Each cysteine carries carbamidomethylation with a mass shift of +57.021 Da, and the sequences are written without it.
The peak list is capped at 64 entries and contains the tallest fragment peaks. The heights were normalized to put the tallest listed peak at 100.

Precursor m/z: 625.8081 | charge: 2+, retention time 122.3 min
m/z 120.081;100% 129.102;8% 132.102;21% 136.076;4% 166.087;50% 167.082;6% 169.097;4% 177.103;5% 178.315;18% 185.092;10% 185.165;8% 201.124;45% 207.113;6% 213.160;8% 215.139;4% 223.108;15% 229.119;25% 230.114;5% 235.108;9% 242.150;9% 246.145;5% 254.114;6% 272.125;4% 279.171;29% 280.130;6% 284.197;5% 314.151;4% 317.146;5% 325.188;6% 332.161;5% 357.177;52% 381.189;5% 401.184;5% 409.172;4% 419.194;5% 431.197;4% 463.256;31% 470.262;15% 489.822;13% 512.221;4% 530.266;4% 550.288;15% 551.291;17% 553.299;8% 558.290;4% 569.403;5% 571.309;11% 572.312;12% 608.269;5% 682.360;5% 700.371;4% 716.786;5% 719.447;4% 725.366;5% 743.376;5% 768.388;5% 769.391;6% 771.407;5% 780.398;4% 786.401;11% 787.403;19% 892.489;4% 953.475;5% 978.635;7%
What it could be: {"VLAMDLAGAEGGF": 0.98}
Elemental formula: C55H87N13O18S | Calculated monoisotopic mass: 1249.6013 Da | Error: +0.3 ppm | Protein match: Cadherin-16 (CDH16, O75309) | Residues: 417-429 | Taxon: Homo sapiens | Measured neutral mass: 1249.602 Da | Order taken from the database: V1-L2, M4-D5, A7-G8
Fragment annotation: 120.081 is imm(F); 166.087 is y1; 185.165 is a2; 213.160 is b2; 223.108 is y2; 242.150 is internal-LAG; 280.130 is y3; 284.197 is b3; 357.177 is internal-DLAG; 409.172 is y4; 431.197 is internal-LAMD; 530.266 is b5; 608.269 is y7; 771.407 is b8; 953.475 is b10-H2O

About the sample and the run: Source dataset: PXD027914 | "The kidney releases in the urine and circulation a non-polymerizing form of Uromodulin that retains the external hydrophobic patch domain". The sample was prepared from Homo sapiens. Recorded for this sample: method: Orbitrap Fusion Lumos, chymotrypsin digest, EThcD. The digest was prepared with chymotrypsin. The fragments were produced by HCD.